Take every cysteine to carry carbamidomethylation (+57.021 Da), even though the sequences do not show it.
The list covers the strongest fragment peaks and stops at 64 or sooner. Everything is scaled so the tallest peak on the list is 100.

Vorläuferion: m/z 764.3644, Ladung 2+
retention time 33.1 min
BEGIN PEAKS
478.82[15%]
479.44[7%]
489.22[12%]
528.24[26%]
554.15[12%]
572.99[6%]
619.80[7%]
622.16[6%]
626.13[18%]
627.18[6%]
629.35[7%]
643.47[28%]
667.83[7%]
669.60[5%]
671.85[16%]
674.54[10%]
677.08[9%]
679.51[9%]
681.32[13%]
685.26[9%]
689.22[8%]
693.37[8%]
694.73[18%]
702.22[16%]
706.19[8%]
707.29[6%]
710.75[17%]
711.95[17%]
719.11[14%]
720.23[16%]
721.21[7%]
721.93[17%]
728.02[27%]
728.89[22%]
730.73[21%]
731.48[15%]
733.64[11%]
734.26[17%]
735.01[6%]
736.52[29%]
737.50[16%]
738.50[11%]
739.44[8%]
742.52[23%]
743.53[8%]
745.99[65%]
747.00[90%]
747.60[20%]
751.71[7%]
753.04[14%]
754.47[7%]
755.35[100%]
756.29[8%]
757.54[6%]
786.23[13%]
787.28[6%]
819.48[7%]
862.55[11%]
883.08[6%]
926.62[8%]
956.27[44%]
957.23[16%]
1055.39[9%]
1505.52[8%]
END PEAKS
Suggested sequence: EITEVGLCHAQDR - very strong
Chemical formula: C62H102N20O23S | Monoisotopic mass: 1526.7147 Da | Share of listed intensity explained: 31% | Backbone bonds with an ion: 8 of 12 | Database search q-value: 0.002 | Residues whose order the peaks leave open: E1-I2, T3-E4, A10-Q11, D12-R13
Fragment matches: 478.82: y8^2, 489.22: y4, 528.24: y9^2, 554.15: b5-H2O, 619.80: b11^2, 626.13: y5, 627.18: y5 13C, 629.35: b6, 643.47: y11^2, 755.35: precursor-H2O^2, 786.23: y6, 787.28: y6 13C, 956.27: y8, 957.23: y8 13C, 1055.39: y9

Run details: The digest was prepared with trypsin. MS2 fragmentation method: CID. Fragment tolerance: 0.5 m/z.